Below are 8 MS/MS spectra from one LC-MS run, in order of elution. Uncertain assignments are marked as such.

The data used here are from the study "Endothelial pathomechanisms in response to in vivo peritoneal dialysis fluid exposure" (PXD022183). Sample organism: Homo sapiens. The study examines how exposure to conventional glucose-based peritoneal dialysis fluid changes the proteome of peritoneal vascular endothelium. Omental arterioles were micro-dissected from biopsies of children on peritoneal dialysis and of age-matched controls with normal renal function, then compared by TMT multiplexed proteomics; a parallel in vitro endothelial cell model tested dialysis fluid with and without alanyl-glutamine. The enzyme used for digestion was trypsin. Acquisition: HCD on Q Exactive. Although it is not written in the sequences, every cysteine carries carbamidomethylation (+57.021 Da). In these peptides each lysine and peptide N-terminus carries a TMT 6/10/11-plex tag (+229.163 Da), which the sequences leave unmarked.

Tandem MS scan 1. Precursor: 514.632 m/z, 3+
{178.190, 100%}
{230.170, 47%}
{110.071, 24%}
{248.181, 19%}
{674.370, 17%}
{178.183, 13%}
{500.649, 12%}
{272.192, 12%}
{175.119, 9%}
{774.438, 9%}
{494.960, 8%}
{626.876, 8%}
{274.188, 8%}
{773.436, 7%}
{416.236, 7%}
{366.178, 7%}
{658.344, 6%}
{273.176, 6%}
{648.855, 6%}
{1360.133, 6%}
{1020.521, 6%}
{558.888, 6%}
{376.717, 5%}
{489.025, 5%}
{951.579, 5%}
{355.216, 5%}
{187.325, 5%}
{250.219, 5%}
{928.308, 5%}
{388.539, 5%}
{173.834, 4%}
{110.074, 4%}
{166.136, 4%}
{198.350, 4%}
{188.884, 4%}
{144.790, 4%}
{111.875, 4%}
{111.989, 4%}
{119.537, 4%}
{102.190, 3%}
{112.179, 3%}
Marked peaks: none
Best hit: not identified

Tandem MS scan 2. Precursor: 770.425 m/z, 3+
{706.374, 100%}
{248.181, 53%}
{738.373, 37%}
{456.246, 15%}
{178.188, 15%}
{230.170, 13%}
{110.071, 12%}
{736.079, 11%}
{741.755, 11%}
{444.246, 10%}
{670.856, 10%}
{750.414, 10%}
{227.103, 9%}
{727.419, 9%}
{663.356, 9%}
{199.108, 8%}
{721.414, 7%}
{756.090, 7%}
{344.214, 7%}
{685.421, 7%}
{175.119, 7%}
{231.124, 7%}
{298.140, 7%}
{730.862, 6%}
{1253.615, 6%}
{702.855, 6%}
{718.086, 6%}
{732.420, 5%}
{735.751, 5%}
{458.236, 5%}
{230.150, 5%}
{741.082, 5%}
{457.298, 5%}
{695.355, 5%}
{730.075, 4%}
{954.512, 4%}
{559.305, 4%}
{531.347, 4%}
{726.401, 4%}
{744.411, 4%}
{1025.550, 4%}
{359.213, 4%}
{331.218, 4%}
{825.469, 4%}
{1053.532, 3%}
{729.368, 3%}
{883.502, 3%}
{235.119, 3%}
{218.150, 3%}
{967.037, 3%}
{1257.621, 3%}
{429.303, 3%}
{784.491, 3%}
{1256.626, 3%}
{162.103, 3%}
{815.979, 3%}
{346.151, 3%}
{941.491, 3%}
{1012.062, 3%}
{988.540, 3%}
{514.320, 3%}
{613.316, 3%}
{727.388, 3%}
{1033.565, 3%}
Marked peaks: none
Best hit: none found

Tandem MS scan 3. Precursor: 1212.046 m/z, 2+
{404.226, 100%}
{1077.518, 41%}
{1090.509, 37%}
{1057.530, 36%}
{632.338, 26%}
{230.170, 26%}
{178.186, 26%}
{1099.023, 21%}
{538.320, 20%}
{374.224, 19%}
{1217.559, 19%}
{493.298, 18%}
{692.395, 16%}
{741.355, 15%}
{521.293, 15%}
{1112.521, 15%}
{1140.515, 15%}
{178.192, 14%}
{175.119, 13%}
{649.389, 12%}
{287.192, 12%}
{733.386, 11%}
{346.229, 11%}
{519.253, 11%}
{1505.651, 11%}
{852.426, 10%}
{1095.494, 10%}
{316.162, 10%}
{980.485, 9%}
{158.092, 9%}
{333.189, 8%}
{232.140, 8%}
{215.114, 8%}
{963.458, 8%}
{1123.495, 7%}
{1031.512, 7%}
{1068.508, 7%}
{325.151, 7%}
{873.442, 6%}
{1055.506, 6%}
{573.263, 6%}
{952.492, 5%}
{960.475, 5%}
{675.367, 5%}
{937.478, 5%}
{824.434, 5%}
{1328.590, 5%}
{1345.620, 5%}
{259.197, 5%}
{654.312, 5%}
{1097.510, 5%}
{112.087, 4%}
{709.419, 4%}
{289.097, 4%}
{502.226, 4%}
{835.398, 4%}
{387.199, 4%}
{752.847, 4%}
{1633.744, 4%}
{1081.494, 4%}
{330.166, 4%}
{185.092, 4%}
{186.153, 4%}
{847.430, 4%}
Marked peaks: none
Best hit: no reliable match

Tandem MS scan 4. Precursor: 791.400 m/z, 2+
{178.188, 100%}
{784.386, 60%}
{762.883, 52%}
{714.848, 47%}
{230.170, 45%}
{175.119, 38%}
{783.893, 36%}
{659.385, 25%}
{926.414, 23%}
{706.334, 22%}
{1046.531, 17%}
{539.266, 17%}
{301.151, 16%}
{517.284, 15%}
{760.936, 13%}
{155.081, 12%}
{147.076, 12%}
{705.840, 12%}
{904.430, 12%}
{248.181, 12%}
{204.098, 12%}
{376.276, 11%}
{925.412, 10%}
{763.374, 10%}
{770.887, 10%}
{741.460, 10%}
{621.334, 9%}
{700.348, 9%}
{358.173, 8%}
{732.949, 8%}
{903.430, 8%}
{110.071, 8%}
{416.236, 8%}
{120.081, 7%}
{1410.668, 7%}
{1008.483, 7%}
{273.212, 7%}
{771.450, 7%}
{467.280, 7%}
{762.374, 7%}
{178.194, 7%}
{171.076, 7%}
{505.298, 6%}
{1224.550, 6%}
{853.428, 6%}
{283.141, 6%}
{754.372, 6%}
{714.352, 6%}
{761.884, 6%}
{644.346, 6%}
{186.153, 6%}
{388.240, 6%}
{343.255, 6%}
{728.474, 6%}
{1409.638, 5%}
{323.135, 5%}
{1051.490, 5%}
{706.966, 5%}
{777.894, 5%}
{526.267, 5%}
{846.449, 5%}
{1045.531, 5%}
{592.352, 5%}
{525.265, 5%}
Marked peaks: none
Best hit: no peptide assigned

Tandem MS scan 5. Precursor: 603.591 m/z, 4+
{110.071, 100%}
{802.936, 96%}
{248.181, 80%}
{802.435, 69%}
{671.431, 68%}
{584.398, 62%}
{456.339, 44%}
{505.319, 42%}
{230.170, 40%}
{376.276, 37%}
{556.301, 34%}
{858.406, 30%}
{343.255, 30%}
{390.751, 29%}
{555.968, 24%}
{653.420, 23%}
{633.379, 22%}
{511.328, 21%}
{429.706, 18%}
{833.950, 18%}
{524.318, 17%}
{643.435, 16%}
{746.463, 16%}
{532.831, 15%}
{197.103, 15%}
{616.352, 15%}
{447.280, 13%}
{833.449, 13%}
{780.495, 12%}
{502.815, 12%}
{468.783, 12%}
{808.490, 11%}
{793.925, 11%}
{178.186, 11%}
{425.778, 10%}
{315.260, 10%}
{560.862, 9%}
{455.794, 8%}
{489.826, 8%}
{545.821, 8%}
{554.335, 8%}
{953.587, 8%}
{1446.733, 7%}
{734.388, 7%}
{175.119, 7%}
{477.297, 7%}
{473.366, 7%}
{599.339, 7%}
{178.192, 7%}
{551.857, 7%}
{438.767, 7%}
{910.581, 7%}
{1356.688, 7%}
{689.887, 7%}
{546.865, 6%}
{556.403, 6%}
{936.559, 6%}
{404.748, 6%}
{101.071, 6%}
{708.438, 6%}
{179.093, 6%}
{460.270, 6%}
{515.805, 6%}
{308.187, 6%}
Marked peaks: none
Best hit: no confident match

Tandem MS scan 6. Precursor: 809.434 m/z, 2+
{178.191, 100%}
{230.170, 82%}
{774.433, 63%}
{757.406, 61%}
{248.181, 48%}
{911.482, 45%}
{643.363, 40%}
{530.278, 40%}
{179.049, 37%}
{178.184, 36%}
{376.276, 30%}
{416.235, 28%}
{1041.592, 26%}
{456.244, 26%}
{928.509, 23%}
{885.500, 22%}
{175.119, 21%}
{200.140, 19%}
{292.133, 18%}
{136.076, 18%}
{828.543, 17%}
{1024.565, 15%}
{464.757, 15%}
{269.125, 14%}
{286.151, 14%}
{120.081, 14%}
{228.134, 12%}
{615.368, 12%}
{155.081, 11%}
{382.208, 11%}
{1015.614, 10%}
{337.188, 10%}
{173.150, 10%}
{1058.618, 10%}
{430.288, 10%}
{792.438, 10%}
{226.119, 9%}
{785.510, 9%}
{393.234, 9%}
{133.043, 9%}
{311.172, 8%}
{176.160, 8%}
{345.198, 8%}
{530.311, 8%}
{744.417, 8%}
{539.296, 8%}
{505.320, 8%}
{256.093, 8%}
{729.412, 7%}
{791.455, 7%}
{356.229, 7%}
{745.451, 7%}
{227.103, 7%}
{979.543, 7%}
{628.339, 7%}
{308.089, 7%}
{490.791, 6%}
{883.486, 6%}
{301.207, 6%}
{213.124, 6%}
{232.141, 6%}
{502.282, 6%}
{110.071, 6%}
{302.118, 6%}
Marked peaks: none
Best hit: no peptide assigned

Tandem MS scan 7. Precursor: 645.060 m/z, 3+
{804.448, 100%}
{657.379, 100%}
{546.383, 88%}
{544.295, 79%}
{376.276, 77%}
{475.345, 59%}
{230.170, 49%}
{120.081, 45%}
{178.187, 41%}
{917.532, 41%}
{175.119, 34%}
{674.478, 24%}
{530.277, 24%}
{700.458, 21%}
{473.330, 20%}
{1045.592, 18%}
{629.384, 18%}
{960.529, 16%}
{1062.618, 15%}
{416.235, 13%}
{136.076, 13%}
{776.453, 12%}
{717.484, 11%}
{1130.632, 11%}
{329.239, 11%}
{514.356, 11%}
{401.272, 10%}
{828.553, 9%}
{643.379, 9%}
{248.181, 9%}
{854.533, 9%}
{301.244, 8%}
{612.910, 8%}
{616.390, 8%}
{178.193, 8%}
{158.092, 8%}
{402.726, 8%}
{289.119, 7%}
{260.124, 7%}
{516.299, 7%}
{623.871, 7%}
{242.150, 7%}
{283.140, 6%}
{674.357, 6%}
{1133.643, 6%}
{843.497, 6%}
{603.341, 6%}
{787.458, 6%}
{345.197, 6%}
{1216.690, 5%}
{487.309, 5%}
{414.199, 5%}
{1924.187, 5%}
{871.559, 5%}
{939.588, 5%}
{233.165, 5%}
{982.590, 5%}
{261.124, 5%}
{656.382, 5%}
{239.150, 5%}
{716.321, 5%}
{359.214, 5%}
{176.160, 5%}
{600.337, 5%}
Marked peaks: none
Best hit: no confident match

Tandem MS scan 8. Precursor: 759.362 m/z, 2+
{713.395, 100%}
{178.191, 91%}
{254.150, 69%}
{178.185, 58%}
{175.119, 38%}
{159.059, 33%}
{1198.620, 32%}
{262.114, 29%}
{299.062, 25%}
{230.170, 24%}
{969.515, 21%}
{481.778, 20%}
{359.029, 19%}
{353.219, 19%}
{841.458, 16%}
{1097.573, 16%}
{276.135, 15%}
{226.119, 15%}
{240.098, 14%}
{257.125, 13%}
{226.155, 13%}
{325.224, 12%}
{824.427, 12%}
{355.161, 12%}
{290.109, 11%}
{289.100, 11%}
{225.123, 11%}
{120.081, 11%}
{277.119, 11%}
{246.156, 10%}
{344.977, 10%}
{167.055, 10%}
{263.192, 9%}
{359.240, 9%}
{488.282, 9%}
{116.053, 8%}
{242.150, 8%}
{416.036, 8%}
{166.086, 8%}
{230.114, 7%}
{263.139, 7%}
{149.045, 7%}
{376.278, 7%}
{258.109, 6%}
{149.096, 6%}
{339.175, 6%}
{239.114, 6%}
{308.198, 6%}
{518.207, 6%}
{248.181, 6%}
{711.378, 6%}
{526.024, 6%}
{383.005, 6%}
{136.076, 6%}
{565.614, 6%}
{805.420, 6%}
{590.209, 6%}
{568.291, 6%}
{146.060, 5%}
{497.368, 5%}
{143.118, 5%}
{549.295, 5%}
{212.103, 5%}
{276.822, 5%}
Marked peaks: none
Best hit: no confident match